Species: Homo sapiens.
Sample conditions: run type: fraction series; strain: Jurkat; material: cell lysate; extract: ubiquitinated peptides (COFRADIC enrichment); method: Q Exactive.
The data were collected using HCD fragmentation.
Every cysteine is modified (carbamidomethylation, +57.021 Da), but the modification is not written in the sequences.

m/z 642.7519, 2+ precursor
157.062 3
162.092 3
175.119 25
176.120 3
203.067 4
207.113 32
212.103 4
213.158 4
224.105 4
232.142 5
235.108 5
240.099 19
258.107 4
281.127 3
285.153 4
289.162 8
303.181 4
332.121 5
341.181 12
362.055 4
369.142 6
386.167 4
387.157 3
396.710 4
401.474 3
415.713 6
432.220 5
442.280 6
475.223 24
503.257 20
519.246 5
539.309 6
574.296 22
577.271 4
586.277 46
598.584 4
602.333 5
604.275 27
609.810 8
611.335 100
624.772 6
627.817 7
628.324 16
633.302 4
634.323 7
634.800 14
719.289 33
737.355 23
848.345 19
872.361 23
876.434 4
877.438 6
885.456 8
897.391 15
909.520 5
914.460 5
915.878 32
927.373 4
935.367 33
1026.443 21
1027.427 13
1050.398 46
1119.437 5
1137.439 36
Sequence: FSDSEDEGEGGR, 99%
Modifications: none
Monoisotopic mass: 1283.4902 Da
Intensity explained: 36%
Backbone bonds with an ion: 10 of 11
From protein: Histone deacetylase 2 (HDAC2, Q92769)
Organism: Homo sapiens
Precursor neutral mass: 1283.489 Da
What each peak is:
y1: 175.119
a2: 207.113
y2: 232.142
b2: 235.108
y3: 289.162
b3-H2O: 332.121
y5: 475.223
y6: 604.275
y7: 719.289
y8: 848.345
y9: 935.367
y10: 1050.398
y11-H2O: 1119.437
y11: 1137.439